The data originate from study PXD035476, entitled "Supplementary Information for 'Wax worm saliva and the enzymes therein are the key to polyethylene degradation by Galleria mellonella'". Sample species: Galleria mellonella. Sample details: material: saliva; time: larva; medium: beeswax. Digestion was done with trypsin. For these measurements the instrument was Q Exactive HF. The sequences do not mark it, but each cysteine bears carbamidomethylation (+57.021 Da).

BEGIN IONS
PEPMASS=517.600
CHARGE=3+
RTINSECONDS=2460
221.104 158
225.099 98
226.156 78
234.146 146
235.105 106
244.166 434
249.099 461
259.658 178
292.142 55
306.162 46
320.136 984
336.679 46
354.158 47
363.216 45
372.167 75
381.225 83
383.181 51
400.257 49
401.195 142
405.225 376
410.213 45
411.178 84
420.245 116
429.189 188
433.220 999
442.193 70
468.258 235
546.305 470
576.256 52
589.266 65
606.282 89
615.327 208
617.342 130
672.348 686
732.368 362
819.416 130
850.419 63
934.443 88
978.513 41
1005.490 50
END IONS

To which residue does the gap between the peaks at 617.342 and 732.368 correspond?
Observed difference: 115.026. Matching residue: aspartate (D). Residue mass: 115.027.

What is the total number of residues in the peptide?
14 amino acid residues.

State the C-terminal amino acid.
Lysine, symbol K.

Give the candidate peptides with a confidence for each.
  (-17.03)-QHALIADFGFSHPK - 99%

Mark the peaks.
433.220,b4
320.136,b3
672.348,y6
546.305,b5
249.099,b2
244.166,y2
405.225,a4
732.368,b7
468.258,y4
615.327,y5
429.189,internal GFSH
221.104,a2
617.342,b6
819.416,y7
225.099,internal SH
934.443,y8
381.225,y3
226.156,y2-H2O
372.167,internal FSH
292.142,a3
1005.490,y9
354.158,internal FSH-H2O
336.679,y6²⁺
363.216,y3-H2O
410.213,y7²⁺

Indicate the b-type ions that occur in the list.
b2, b3, b4, b5, b6 and b7.

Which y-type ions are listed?
y2, y3, y4, y5, y6, y7, y8 and y9.

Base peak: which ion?
The ion observed at m/z 433.220 is b4. It represents the first 4 residues (QHAL), charge 1+.